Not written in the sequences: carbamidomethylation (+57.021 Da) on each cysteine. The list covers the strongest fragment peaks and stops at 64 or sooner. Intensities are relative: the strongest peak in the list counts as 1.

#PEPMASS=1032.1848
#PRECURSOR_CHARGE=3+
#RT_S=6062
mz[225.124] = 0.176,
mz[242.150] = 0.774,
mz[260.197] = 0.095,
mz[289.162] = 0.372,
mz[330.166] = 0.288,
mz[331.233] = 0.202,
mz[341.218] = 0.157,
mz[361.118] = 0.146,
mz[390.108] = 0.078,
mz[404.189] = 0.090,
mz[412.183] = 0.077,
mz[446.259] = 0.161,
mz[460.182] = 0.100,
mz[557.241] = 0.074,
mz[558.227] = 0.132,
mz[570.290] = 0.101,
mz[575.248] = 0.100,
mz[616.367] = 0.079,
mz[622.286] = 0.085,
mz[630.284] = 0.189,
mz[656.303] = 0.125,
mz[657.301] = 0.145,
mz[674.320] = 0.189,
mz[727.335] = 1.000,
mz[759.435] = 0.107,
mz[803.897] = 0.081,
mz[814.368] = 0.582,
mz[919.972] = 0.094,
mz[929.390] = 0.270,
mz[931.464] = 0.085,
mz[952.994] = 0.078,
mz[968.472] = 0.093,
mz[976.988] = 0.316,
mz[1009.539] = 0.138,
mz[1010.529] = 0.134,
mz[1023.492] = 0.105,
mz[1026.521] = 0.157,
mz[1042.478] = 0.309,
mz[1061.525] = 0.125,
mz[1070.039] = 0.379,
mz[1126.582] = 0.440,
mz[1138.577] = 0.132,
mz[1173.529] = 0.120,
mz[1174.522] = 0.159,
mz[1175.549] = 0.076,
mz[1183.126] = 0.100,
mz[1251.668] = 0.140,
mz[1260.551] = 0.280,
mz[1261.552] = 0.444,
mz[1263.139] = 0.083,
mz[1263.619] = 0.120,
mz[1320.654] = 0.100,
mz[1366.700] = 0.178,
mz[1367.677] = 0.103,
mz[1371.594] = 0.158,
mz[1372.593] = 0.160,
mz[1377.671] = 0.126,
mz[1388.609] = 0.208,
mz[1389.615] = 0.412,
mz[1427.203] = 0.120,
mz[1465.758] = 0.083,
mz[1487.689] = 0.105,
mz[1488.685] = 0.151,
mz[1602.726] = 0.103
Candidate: LQVNDCILSVNGTNTVDIEHQQAVDALK
Assignment confidence: high
Modified residues: only the fixed ones
Calculated monoisotopic mass: 3093.5401 Da
Error: -2.4 ppm
Bonds covered: 19 of 27
Protein match: PDZ domain-containing protein (NEMVEDRAFT_v1g34458, A7RR65)
Location: 52-79
Taxon: Nematostella vectensis
Measured neutral mass: 3093.533 Da
Explained peaks:
225.124 b(2)-NH3
242.150 b(2)
260.197 y(2)
331.233 y(3)
341.218 b(3)
390.108 internal-NDC
446.259 y(4)
570.290 b(5)
616.367 y(6)
919.972 y(17)^2
968.472 y(18)-NH3^2
976.988 y(18)^2
1009.539 y(9)
1026.521 y(19)^2
1061.525 y(20)-NH3^2
1070.039 y(20)^2
1126.582 y(21)^2
1138.577 y(10)
1183.126 y(22)^2
1251.668 y(11)
1263.139 y(23)^2
1320.654 y(24)^2
1366.700 y(12)
1377.671 y(25)^2
1427.203 y(26)^2
1465.758 y(13)

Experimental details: Organism of origin: Nematostella vectensis. For digestion, trypsin was used. For these measurements the instrument was Q Exactive and fragmentation was done by HCD.